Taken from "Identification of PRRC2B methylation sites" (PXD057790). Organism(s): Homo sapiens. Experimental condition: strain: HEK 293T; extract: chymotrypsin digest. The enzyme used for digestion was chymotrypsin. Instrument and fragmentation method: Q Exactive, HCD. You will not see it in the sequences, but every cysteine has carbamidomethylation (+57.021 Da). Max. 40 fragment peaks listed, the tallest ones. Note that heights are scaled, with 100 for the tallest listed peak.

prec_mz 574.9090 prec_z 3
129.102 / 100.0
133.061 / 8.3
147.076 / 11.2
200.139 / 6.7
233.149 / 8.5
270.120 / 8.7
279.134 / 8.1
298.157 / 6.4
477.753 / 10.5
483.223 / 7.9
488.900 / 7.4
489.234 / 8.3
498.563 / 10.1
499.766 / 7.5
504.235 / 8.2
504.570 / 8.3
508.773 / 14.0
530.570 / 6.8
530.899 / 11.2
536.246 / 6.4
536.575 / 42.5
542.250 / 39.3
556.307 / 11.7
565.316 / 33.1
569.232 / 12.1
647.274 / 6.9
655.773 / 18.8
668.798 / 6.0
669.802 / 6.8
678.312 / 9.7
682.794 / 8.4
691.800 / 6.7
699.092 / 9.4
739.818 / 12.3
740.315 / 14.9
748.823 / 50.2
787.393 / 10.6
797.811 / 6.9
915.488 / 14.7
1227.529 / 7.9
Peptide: KWLREAEEES[Phospho]DHN (80%)
Neutral mass: 1721.705 Da
Explained peaks: y1 (133.061), y2 (270.120), y12^2 (797.811), b10^2 (669.802), y11-98^2 (655.773), y12-98^2 (748.823), b2-17 (298.157), b11-98^2 (678.312), prec-98^3 (542.250), prec-17^3 (569.232)